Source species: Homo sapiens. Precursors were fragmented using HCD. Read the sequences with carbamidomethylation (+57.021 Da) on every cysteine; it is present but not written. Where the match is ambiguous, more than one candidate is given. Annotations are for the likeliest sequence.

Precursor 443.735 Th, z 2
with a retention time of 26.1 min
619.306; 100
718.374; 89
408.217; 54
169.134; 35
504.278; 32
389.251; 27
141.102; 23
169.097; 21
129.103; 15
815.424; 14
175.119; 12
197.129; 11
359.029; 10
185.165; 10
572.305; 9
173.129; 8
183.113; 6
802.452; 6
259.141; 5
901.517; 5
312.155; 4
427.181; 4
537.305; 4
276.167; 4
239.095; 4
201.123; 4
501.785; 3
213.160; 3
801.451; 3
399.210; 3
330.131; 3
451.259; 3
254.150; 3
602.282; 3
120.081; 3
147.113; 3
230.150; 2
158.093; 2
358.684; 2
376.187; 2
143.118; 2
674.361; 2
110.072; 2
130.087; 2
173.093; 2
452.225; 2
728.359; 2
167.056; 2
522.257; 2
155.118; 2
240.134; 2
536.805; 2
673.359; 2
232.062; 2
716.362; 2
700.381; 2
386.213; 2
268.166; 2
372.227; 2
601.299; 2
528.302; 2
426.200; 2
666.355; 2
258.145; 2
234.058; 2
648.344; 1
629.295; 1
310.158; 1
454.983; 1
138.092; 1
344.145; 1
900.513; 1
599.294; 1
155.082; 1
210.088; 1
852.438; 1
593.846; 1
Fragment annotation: 619.306 y5; 718.374 y6; 408.217 y7^2; 169.134 internal-PV-CO; 504.278 y4; 389.251 y3; 141.102 a2; 169.097 b2; 815.424 y7; 175.119 y1; 197.129 internal-PV; 259.141 y2-NH3; 312.155 internal-PVD; 427.181 internal-PVDD; 276.167 y2; 399.210 y7-H2O^2; 330.131 internal-VDD; 602.282 y5-NH3; 158.093 y1-NH3; 268.166 b3; 372.227 y3-NH3; 601.299 y5-H2O; 310.158 y5^2; 344.145 internal-DDL
Proposed peptide: APVDDLTR (99%)
Mods: none | Share of listed intensity explained: 74% | Protein's organism: Homo sapiens | Residues whose order the peaks leave open: none